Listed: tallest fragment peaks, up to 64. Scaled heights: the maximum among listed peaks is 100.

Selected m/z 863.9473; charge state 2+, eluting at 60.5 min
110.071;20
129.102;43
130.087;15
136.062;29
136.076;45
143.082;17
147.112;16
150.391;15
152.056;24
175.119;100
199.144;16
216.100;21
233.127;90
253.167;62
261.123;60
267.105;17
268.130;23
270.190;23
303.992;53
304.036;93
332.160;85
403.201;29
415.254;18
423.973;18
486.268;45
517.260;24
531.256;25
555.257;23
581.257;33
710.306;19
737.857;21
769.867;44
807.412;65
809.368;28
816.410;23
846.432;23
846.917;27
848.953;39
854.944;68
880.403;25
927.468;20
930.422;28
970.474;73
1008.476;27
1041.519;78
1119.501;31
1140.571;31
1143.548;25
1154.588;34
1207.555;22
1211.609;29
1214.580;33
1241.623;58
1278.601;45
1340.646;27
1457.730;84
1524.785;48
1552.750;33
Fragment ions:
* 175.119 = y1
* 807.412 = y7
* 970.474 = y8
* 1041.519 = y9
* 1154.588 = y10
* 1241.623 = y11
* 1457.730 = y13
* 270.190 = b2
* 486.268 = b4
* 1140.571 = b10
* 1211.609 = b11
* 1552.750 = b14
* 253.167 = b2-NH3
* 1524.785 = a14
* 854.944 = parent-H2O++
* 136.076 = imm. Y
ID: LRSESLAYGYAQNVR - 0.99
Modified residues: none | Formula: C75H119N23O24 | Monoisotopic mass: 1725.8798 Da | Precursor mass error: +0.1 ppm | Explained intensity: 40% | Bonds covered: 9 of 14 | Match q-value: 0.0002 | Protein's organism: Helicobacter cinaedi | Observed mass: 1725.880 Da | Stretches of unproven order: L1-R2, S3-E4, G9-Y10, Q12-V14

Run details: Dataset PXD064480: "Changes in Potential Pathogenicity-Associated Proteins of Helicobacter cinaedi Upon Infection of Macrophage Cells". The sample material stems from Helicobacter cinaedi CCUG 18818 = ATCC BAA-847. The sample: strain: ATCC BAA-847. Digestion was done with trypsin. The mass spectrometer was Q Exactive HF.